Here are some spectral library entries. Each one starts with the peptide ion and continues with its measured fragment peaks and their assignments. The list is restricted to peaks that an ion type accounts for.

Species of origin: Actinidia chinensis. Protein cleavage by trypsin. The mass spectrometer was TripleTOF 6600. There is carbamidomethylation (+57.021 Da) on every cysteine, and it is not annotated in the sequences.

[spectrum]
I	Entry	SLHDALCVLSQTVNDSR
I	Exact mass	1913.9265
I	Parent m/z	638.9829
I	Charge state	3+
#MZ, norm. int., annotation
691.337, 1.000, y6
906.434, 0.560, y8
590.290, 0.518, y5
819.400, 0.466, y7
491.226, 0.271, y4
797.366, 0.240, b7
262.151, 0.221, y2
1019.511, 0.208, y9
633.314, 0.194, p-NH3+++
896.426, 0.180, b8
888.417, 0.172, y8-H2O
1009.509, 0.130, b9
889.410, 0.113, y8-NH3
801.382, 0.110, y7-H2O
175.118, 0.103, y1
524.249, 0.103, b5
637.324, 0.100, b6
1096.524, 0.091, b10
1078.533, 0.079, b10-H2O
399.187, 0.067, b7++
663.341, 0.062, b12++
474.194, 0.056, y4-NH3
506.238, 0.052, b5-H2O
1001.504, 0.052, y9-H2O
1207.594, 0.039, b11-NH3
1307.627, 0.026, b12-H2O
1407.699, 0.026, b13-NH3
Estimated confidence: secure